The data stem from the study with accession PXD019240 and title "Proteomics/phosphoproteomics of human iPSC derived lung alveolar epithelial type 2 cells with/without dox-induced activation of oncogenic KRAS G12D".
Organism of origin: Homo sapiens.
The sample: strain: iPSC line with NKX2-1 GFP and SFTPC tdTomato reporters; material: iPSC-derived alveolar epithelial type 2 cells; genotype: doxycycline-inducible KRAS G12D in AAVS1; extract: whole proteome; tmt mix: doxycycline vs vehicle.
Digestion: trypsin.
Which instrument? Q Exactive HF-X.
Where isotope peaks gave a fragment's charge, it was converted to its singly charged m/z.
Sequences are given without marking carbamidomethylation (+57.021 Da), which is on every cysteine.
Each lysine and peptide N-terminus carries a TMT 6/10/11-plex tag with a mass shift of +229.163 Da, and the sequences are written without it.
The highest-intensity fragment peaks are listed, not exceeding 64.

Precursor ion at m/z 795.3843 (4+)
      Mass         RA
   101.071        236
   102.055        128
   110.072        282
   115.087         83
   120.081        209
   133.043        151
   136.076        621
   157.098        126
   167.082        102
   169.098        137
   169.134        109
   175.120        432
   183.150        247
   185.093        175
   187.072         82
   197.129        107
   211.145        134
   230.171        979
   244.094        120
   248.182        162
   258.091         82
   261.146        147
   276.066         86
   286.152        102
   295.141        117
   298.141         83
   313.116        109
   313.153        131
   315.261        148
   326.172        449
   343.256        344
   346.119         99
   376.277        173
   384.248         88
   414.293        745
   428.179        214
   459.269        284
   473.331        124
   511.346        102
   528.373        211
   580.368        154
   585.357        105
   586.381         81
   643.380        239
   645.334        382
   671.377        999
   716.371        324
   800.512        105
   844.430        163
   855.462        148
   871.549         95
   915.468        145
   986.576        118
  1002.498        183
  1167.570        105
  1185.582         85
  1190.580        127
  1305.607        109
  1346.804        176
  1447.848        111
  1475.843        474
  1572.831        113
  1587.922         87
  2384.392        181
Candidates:
1. IAPCPSQDSLYSDPLDSTSAQAGEGVQR | 0.99
Mass error: -0.2 ppm
Matched intensity: 71%
Bond coverage: 15 of 27
Marked peaks: imm. Q (101.071), imm. E (102.055), imm. C(cam) (133.043), imm. Y (136.076), int. GV (157.098), int. PS-18 (167.082), int. AP (169.098), y_1 (175.120), int. PL-28 (183.150), int. PS (185.093), int. GE (187.072), int. PL (211.145), cleaved tag (230.171), int. QD (244.094), int. PC (258.091), y_2-17 (286.152), int. PSQ-18 (295.141), int. PSQ (313.153), a_1 (315.261), int. DPL (326.172), b_1 (343.256), b_2 (414.293), int. PSQD (428.179), y_4 (459.269), b_3 (511.346), a_4 (643.380), y_6 (645.334), b_4 (671.377), y_7 (716.371), y_8 (844.430), b_6 (855.462), y_9 (915.468), y_10 (1002.498), b_9-18 (1167.570), b_9 (1185.582), y_12 (1190.580), y_13 (1305.607)